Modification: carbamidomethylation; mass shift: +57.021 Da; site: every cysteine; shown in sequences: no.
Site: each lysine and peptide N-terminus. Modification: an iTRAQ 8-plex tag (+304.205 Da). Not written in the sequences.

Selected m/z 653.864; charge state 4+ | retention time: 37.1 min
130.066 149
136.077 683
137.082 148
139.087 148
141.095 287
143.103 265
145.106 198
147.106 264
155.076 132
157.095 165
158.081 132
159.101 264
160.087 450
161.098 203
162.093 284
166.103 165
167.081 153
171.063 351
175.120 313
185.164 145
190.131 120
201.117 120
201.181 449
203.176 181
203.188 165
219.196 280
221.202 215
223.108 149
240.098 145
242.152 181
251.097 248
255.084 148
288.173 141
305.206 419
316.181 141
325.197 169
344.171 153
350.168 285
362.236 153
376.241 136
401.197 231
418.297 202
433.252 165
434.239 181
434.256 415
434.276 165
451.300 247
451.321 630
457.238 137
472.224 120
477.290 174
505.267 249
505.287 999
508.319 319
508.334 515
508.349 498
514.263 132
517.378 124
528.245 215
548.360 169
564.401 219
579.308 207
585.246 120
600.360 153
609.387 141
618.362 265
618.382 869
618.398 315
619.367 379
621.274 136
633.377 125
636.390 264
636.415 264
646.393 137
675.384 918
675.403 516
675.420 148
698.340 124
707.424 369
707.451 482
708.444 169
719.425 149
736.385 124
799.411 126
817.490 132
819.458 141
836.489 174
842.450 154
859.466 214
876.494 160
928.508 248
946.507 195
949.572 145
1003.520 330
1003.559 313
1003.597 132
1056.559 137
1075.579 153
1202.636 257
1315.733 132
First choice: EALGPSSQQISYVIQAQGK (near certain, 99%)
Elemental formula: C101[13C]14H190N30[15N]2O36
Bonds covered: 12 of 18
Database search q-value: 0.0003
Protein match: Disintegrin and metalloproteinase domain-containing protein 9 (Adam9, Q61072)
Position in protein: 57-75
Taxon: Mus musculus
Ions assigned:
505.29 → b2
618.38 → b3
136.08 → imm Y
451.32 → y1
675.40 → b4
508.33 → y2
434.26 → b1
619.37 → y3-17
707.42 → y4
350.17 → internal-SYV
636.39 → y3
1202.64 → b9
928.51 → b7-18
859.47 → b6
946.51 → b7
477.29 → a2
600.36 → b3-18
457.24 → internal-SQQI
1056.56 → b8-18
1315.73 → b10

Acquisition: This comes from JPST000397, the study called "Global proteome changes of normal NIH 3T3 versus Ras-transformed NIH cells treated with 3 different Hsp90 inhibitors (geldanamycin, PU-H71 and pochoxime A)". This one is from Mus musculus. Sample conditions: material: cultured fibroblast cells; time: 24 h treatment; medium: DMEM with 10% fetal bovine serum; mixed in run: normal NIH-3T3 and Ras-transformed NIH-3T3 cells treated with vehicle (DMSO), geldanamycin, PU-H71 or pochoxime A. The proteins underwent trypsin digestion. Source instrument: TripleTOF 5600.